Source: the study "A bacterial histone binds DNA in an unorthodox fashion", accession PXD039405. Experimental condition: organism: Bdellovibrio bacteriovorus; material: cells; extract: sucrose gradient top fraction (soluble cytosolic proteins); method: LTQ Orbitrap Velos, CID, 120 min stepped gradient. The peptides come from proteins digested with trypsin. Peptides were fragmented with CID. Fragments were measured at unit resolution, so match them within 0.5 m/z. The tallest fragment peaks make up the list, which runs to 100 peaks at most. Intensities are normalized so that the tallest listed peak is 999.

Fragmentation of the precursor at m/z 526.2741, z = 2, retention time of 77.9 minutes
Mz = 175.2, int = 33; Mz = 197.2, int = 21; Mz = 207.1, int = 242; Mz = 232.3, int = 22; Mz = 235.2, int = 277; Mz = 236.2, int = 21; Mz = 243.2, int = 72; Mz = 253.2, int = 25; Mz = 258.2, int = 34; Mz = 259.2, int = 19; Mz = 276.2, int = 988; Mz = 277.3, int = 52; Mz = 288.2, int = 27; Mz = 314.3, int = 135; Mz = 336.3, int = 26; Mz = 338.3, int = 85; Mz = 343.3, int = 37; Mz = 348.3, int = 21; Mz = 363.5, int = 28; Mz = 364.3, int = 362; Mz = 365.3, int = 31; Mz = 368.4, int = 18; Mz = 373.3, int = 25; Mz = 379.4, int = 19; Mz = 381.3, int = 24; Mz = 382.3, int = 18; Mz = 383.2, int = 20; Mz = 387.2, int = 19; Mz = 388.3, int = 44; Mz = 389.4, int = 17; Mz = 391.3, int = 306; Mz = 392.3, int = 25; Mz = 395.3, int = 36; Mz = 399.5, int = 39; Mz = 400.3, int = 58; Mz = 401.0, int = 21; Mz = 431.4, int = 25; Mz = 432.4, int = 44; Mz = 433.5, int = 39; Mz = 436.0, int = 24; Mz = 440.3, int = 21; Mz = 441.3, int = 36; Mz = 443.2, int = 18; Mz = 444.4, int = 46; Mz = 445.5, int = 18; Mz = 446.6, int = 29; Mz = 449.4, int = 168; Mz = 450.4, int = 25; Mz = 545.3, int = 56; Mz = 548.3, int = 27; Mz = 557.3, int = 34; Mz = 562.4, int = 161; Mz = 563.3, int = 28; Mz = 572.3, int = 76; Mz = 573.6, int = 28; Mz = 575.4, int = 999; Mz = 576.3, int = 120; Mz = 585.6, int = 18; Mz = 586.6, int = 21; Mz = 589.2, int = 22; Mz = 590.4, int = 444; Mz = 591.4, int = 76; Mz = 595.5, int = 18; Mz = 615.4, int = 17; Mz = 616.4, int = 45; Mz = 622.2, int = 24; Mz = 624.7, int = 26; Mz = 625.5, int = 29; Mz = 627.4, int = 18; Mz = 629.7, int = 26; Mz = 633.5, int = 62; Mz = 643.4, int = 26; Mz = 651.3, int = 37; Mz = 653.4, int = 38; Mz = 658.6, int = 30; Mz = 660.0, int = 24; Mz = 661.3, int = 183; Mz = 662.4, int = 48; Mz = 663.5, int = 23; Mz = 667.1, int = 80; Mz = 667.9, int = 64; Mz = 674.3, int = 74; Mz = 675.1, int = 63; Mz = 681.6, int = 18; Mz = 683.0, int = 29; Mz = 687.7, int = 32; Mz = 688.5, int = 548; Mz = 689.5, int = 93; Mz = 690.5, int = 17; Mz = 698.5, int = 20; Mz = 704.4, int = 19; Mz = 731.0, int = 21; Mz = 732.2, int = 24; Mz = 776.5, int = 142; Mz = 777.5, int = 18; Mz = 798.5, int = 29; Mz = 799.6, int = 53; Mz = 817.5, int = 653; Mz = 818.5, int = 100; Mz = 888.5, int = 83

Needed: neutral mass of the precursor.
Neutral mass = 2 × (m/z − 1.00728) = 1050.534 Da.

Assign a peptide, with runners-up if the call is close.
1. YAELLADTR (0.99)

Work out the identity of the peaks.
175.2 [y1]; 276.2 [y2]; 391.3 [y3]; 575.4 [y5]; 688.5 [y6]; 817.5 [y7]; 888.5 [y8]; 235.2 [b2]; 364.3 [b3]; 590.4 [b5]; 661.3 [b6]; 776.5 [b7]; 258.2 [y2-H2O]; 557.3 [y5-H2O]; 799.6 [y7-H2O]; 572.3 [b5-H2O]; 643.4 [b6-H2O]; 207.1 [a2]; 449.4 [a4]; 562.4 [a5]; 365.3 [b3+i]; 392.3 [y3+i]; 576.3 [y5+i]; 591.4 [b5+i]; 662.4 [b6+i]; 689.5 [y6+i]; 777.5 [b7+i]; 818.5 [y7+i]

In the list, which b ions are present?
b2, b3, b5, b6 and b7.

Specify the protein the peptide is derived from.
Uncharacterized protein (B9G79_17260, A0A1Z3NDP9, Bdellovibrio bacteriovorus), residues 36 to 44.